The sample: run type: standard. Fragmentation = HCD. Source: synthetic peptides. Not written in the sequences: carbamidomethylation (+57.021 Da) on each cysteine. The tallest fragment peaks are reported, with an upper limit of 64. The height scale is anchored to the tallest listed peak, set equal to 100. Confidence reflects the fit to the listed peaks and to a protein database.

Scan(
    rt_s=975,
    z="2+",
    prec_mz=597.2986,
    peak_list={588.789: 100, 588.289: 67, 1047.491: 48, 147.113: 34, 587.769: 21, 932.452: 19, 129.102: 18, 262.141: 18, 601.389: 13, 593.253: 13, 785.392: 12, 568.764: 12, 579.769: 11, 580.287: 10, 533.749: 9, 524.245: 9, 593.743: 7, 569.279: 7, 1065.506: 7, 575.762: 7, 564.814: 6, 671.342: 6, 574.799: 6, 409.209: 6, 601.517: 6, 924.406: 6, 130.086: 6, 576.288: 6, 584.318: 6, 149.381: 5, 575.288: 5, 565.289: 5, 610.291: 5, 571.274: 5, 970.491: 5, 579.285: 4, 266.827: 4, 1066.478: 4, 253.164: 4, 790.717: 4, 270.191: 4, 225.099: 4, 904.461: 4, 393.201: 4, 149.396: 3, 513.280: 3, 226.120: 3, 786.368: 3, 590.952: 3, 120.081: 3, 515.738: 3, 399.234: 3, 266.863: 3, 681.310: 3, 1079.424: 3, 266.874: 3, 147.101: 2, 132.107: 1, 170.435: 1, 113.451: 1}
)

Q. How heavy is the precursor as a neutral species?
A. Computed: 1192.583 Da. Method: (m/z − 1.00728) × 2.

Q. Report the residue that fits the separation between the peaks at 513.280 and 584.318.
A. Measured gap 71.038 versus residue mass 71.037: a match to alanine (A).

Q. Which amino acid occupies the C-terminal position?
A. Residue: lysine (K).

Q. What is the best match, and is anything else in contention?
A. LRENASNFDK, 0.99

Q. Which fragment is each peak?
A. y1 (147.113) | y2 (262.141) | y3 (409.209) | y5 (610.291) | y6 (681.310) | y8 (924.406) | b2 (270.191) | b3 (399.234) | b4 (513.280) | b5 (584.318) | b6 (671.342) | b7 (785.392) | b7++ (393.201) | b8 (932.452) | b9 (1047.491) | b9++ (524.245) | y1-H2O (129.102) | y1-NH3 (130.086) | y5-NH3 (593.253) | b2-NH3 (253.164) | b9-NH3++ (515.738) | a8 (904.461) | parent-H2O++ (588.289) | parent-NH3++ (588.789) | immonium F (120.081)

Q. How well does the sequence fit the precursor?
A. The error is -0.8 ppm, given a calculated m/z of 597.2991.

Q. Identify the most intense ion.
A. The signal at m/z 588.789 corresponds to parent-NH3++, namely the whole peptide after loss of ammonia.

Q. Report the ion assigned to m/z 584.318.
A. At m/z 584.318: b5, corresponding to the first 5 residues (LRENA), charge 1+.

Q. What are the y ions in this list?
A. y1, y2, y3, y5, y6 and y8.